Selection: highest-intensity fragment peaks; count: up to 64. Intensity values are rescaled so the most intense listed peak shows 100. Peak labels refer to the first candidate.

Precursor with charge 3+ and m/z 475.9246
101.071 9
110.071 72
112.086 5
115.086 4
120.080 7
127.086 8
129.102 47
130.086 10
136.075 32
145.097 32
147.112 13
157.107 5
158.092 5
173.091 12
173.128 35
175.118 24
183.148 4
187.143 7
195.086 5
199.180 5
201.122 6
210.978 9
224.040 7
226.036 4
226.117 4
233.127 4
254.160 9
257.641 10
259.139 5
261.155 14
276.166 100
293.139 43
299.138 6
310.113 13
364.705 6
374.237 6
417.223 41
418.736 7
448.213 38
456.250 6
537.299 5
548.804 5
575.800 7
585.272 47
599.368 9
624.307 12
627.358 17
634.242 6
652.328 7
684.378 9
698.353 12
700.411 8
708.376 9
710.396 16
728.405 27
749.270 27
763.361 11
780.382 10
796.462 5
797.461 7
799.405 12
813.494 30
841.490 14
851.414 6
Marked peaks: 276.166 y2; 110.071 imm(H); 585.272 y5; 293.139 y5^2; 417.223 b3; 448.213 y4; 136.075 imm(Y); 813.494 a7; 728.405 b6; 175.118 y1; 627.358 b5; 710.396 b6-H2O; 841.490 b7; 310.113 int(HGD); 799.405 y7; 698.353 y6; 257.641 b4^2; 599.368 a5; 254.160 b2; 700.411 a6; 575.800 b10^2; 364.705 b6^2; 195.086 int(HG); 157.107 y1-H2O; 158.092 y1-NH3; 259.139 y2-NH3; 112.086 imm(R-NH3)
Peptide matches:
  RPYPITIHGDTR [firm]
Modifications: none
Explained intensity: 61%
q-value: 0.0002
Residues whose order the peaks leave open: R1-P2, G9-D10

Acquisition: Digestion: trypsin. The instrument was Q Exactive HF.